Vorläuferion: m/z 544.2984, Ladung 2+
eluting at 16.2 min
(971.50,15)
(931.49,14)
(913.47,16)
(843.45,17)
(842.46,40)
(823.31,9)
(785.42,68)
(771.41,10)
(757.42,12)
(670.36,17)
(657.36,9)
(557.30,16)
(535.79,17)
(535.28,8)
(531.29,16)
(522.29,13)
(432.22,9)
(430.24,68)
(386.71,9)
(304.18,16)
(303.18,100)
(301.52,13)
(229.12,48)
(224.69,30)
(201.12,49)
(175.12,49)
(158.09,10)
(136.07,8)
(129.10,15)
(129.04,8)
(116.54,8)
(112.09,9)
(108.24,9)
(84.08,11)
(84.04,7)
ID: VEATRVEQR
Probability: 99%
Mods: none; Formula: C44H78N16O16; Theoretical neutral mass: 1086.5782 Da; Mass error: +3.7 ppm; Intensity explained: 76%; Bonds covered: 5 of 8; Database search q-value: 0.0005; Source protein: DNA-directed RNA polymerase subunit alpha (rpoA, A0ABY6IA33); Location: 178-186
What each peak is: [(175.12, "y1"), (303.18, "y2"), (432.22, "y3"), (531.29, "y4"), (430.24, "y7 2+"), (229.12, "b2"), (557.30, "b5"), (785.42, "b7"), (913.47, "b8"), (158.09, "y1-NH3"), (670.36, "y5-NH3"), (771.41, "y6-NH3"), (842.46, "y7-NH3"), (971.50, "y8-NH3"), (201.12, "a2"), (757.42, "a7"), (535.28, "precursor-H2O 2+"), (535.79, "precursor-NH3 2+"), (84.04, "immonium E-H2O"), (112.09, "immonium R-NH3")]

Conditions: The sample comes from Streptomyces peucetius subsp. caesius. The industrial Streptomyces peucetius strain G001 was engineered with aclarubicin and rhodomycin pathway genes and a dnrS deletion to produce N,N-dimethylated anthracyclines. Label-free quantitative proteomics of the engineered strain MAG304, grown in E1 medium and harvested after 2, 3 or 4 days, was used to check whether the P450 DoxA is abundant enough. Enzyme: trypsin. Recorded with HCD fragmentation (instrument: Q Exactive HF).